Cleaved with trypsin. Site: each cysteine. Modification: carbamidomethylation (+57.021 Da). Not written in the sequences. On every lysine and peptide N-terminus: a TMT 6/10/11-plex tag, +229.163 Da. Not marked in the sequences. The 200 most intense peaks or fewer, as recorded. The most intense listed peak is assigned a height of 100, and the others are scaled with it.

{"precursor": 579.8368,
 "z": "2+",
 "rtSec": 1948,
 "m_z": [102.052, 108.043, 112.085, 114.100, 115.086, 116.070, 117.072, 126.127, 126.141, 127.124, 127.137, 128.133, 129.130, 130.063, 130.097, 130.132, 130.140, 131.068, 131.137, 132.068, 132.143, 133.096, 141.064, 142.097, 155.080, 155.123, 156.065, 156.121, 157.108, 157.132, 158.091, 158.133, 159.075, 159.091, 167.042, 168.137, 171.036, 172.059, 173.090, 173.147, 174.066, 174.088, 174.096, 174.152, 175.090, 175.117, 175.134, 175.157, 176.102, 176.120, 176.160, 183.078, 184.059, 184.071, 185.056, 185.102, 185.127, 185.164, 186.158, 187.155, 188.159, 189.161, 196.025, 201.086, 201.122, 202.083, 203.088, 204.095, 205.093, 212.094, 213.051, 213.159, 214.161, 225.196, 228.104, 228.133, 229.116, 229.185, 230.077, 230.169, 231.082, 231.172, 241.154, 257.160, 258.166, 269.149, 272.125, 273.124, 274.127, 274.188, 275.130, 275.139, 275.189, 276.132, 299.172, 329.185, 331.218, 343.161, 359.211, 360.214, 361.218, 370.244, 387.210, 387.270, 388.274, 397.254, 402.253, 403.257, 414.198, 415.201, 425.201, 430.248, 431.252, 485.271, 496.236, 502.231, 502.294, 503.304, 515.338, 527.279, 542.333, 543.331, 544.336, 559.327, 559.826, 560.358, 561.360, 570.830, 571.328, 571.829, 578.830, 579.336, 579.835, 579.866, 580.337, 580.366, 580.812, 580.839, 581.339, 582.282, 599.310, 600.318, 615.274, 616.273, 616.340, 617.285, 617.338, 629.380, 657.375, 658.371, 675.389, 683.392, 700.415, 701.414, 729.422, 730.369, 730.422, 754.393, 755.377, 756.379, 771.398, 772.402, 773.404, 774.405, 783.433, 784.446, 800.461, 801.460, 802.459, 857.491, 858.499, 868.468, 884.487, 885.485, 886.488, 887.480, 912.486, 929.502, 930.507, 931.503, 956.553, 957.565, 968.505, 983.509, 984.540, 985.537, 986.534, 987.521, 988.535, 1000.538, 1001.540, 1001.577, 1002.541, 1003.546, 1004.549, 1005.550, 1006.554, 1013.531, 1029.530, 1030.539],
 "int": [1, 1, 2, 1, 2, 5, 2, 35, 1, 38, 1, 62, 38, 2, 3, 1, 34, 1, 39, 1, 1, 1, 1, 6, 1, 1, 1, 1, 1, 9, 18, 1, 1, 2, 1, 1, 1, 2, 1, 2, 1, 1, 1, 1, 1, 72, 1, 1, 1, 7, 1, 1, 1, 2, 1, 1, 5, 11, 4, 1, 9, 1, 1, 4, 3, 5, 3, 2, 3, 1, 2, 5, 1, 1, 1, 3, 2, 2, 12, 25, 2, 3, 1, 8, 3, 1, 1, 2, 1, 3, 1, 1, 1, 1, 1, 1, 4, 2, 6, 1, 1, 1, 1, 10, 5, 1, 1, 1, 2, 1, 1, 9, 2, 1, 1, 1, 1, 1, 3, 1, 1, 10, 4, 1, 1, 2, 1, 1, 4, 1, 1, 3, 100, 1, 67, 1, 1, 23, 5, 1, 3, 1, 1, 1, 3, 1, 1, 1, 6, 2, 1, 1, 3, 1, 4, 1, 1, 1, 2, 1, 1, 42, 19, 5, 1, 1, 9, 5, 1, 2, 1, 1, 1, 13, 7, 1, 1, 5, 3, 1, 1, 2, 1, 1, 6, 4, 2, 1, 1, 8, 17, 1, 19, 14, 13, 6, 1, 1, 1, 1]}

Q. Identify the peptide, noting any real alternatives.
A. EAINDLVR
Probability correct: 0.99
Runners-up: none

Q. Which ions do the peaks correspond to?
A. 175.117 = y1+, 274.188 = y2+, 387.270 = y3+, 502.294 = y4+, 616.340 = y5+, 729.422 = y6+, 800.461 = y7+, 359.211 = b1+, 430.248 = b2+, 543.331 = b3+, 657.375 = b4+, 772.402 = b5+, 885.485 = b6+, 157.108 = y1-H2O+, 158.091 = y1-NH3+, 257.160 = y2-NH3+, 370.244 = y3-NH3+, 485.271 = y4-NH3+, 599.310 = y5-NH3+, 783.433 = y7-NH3+, 754.393 = b5-H2O+, 755.377 = b5-NH3+, 331.218 = a1+, 402.253 = a2+, 515.338 = a3+, 629.380 = a4+, 857.491 = a6+, 570.830 = parent-H2O++, 571.328 = parent-NH3++, 579.835 = parent++, 157.132 = int AI-CO, 185.127 = int AI, 185.164 = int LV-CO, 201.122 = int DL-CO, 202.083 = int ND-CO, 213.159 = int LV, 228.133 = int IN, 229.116 = int DL, 230.077 = int ND, 299.172 = int AIN, 343.161 = int IND, 414.198 = int AIND, 112.085 = Imm-R-NH3, 230.169 = tag ion, 126.127 = reporter, 127.124 = reporter, 127.137 = reporter, 128.133 = reporter, 129.130 = reporter, 130.132 = reporter, 130.140 = reporter, 131.137 = reporter, 214.161 = int LV isotope, 231.082 = int ND isotope, 231.172 = tag ion isotope, 258.166 = y2-NH3+ isotope, 275.189 = y2+ isotope, 360.214 = b1+ isotope, 388.274 = y3+ isotope, 415.201 = int AIND isotope, 431.252 = b2+ isotope, 544.336 = b3+ isotope, 571.829 = parent-NH3++ isotope, 580.337 = parent++ isotope, 580.839 = parent++ 2nd isotope, 581.339 = parent++ 3rd isotope, 600.318 = y5-NH3+ isotope, 617.338 = y5+ isotope, 730.422 = y6+ isotope, 756.379 = b5-NH3+ isotope, 773.404 = b5+ isotope, 774.405 = b5+ 2nd isotope, 801.460 = y7+ isotope, 802.459 = y7+ 2nd isotope, 858.499 = a6+ isotope, 886.488 = b6+ isotope

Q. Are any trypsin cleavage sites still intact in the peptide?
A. Zero.

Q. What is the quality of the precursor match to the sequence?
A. Referenced to the computed m/z of 579.8376, the error is -1.4 ppm.

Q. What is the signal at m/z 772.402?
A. That peak, m/z 772.402, is b5+: the first 5 residues (EAIND), charge 1+.